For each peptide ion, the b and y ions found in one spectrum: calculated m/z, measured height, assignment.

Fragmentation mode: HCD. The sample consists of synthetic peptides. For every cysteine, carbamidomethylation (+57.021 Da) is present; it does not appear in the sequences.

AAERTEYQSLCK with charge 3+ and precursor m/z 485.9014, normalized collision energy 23
143.081 = 23 "b2" | 147.113 = 9 "y1"
307.143 = 10 "y2" | 318.163 = 6 "y5 2+"
329.661 = 10 "b6 2+" | 399.694 = 10 "y6 2+"
411.193 = 15 "b7 2+" | 420.228 = 12 "y3"
428.225 = 5 "b4" | 475.222 = 21 "b8 2+"
507.260 = 69 "y4" | 518.738 = 4 "b9 2+"
575.280 = 4 "b10 2+" | 592.790 = 12 "y9 2+"
635.318 = 23 "y5" | 655.296 = 5 "b11 2+"
657.311 = 100 "y10 2+" | 658.315 = 49 "b6"
692.830 = 44 "y11 2+" | 798.381 = 11 "y6"
821.379 = 17 "b7" | 949.437 = 3 "b8"

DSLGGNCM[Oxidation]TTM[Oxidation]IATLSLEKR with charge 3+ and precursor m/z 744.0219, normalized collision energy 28
175.119 = 14 "y1" | 203.066 = 20 "b2"
303.214 = 9 "y2" | 316.150 = 5 "b3"
373.172 = 8 "b4" | 423.756 = 7 "y7 2+"
459.274 = 11 "y8 2+" | 632.373 = 19 "y5"
763.899 = 10 "y13 2+" | 843.915 = 25 "y14 2+"
846.504 = 19 "y7" | 900.936 = 20 "y15 2+"
929.447 = 39 "y16 2+" | 957.958 = 100 "y17 2+"
1014.500 = 13 "y18 2+" | 1030.625 = 8 "y9"

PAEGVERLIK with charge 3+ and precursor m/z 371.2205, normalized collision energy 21
147.113 = 18 "y1" | 169.097 = 15 "b2"
407.761 = 12 "y7 2+" | 426.732 = 29 "b8 2+"
472.282 = 52 "y8 2+" | 483.274 = 7 "b9 2+"
507.801 = 100 "y9 2+"

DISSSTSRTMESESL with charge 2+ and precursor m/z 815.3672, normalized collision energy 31
132.102 = 25 "y1" | 219.134 = 100 "y2"
229.118 = 62 "b2" | 316.150 = 23 "b3"
435.209 = 8 "y4" | 641.783 = 5 "b12 2+"
706.304 = 7 "b13 2+" | 834.395 = 15 "b8"
935.443 = 13 "b9" | 952.440 = 11 "y8"
1039.472 = 18 "y9" | 1066.483 = 32 "b10"
1140.520 = 25 "y10" | 1195.526 = 54 "b11"
1227.552 = 20 "y11" | 1282.558 = 20 "b12"
1314.584 = 24 "y12" | 1401.616 = 43 "y13"
1411.601 = 50 "b13"

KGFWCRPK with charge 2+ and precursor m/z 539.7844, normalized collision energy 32
147.113 = 60 "y1" | 186.124 = 14 "b2"
244.166 = 23 "y2" | 333.192 = 7 "b3"
373.692 = 6 "y5 2+" | 400.267 = 5 "y3"
447.226 = 9 "y6 2+" | 475.737 = 53 "y7 2+"
519.271 = 5 "b4" | 560.297 = 30 "y4"
746.377 = 38 "y5" | 835.403 = 10 "b6"
893.445 = 27 "y6" | 932.456 = 10 "b7"
950.466 = 100 "y7"